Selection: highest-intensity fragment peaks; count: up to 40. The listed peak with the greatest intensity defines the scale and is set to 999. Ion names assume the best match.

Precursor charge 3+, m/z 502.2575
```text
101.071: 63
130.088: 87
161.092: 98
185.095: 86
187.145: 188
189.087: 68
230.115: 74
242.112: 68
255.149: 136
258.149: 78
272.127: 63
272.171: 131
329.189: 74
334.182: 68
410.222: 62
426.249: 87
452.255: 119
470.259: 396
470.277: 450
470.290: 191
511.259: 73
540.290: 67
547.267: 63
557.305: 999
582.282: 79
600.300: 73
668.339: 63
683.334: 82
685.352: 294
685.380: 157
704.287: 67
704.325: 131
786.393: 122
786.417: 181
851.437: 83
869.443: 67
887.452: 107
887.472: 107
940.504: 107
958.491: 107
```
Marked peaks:
- 101.071: immonium Q
- 161.092: a2
- 189.087: b2
- 255.149: y2-NH3
- 272.127: b3-H2O
- 272.171: y2
- 334.182: y6-H2O²⁺
- 452.255: y4-H2O
- 470.277: y4
- 547.267: b6
- 557.305: y5
- 600.300: b7-H2O
- 668.339: y6-NH3
- 685.352: y6
- 786.417: y7
- 869.443: y8-H2O
- 887.452: y8
- 958.491: y9
Sequence: TSTTGVATTQSPTPR
P(correct): 99%
Runners-up: n/a
Monoisotopic mass: 1503.7529 Da
Precursor mass error: -1.5 ppm
Intensity explained: 56%
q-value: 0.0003
Measured neutral mass: 1503.751 Da
Residues the ladder does not order: T1-S2, T3-V6, P12-T13, P14-R15

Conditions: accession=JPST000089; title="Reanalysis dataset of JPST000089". Origin (species): Homo sapiens. Recorded for this sample: strain: TIG-120; material: dermal fibroblast cells. Digestion: trypsin. Instrument = TripleTOF 5600.